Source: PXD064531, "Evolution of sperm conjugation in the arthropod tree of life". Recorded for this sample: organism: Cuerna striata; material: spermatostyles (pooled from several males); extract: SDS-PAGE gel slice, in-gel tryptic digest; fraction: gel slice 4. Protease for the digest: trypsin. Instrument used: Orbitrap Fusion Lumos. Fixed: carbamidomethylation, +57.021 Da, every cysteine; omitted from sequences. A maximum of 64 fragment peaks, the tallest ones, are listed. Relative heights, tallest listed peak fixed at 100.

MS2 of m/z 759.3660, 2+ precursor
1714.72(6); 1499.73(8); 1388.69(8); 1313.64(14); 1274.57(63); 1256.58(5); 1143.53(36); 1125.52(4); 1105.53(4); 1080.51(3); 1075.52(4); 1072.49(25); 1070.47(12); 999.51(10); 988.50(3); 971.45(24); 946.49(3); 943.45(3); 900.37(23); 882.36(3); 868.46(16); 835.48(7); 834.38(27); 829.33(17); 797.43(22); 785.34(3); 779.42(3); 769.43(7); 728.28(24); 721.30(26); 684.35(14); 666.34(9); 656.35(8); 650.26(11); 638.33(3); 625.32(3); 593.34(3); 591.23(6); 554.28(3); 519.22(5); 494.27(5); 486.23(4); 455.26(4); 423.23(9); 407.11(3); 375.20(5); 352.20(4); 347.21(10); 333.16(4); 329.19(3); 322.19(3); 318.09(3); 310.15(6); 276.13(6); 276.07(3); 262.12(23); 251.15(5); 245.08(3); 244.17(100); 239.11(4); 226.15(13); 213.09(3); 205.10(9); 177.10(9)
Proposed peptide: GFGIATHLAMCDPK 0.99
Calculated monoisotopic mass: 1516.7167 Da
Mass error: +0.5 ppm
Share of listed intensity explained: 75%
Backbone bonds with an ion: 10 of 13
Protein match: Uncharacterized protein (g.4972, A0A1B6FLB9)
Protein positions: 33-46
Order taken from the database: G1-F2, C11-D12, P13-K14
Fragment ions:
1714.72(6) "none"; 1499.73(8) "none"; 1388.69(8) "none"; 1313.64(14) "y12"; 1274.57(63) "b12"; 1256.58(5) "none"; 1143.53(36) "y10"; 1125.52(4) "y10-18"; 1105.53(4) "none"; 1080.51(3) "none"; 1075.52(4) "none"; 1072.49(25) "y9"; 1070.47(12) "none"; 999.51(10) "b10"; 988.50(3) "none"; 971.45(24) "y8"; 946.49(3) "none"; 943.45(3) "none"; 900.37(23) "none"; 882.36(3) "none"; 868.46(16) "b9"; 835.48(7) "none"; 834.38(27) "y7"; 829.33(17) "none"; 797.43(22) "b8"; 785.34(3) "none"; 779.42(3) "b8-18"; 769.43(7) "a8"; 728.28(24) "none"; 721.30(26) "y6"; 684.35(14) "b7"; 666.34(9) "b7-18"; 656.35(8) "a7"; 650.26(11) "y5"; 638.33(3) "none"; 625.32(3) "none"; 593.34(3) "none"; 591.23(6) "none"; 554.28(3) "none"; 519.22(5) "y4"; 494.27(5) "none"; 486.23(4) "y8^2+"; 455.26(4) "none"; 423.23(9) "int(IATH)"; 407.11(3) "int(MCD)"; 375.20(5) "b4"; 352.20(4) "int(THL)"; 347.21(10) "a4"; 333.16(4) "none"; 329.19(3) "none"; 322.19(3) "int(HLA)"; 318.09(3) "none"; 310.15(6) "int(ATH)"; 276.13(6) "none"; 276.07(3) "int(CD)"; 262.12(23) "b3"; 251.15(5) "int(HL)"; 245.08(3) "none"; 244.17(100) "y2"; 239.11(4) "int(TH)"; 226.15(13) "y2-18"; 213.09(3) "int(DP)"; 205.10(9) "b2"; 177.10(9) "a2"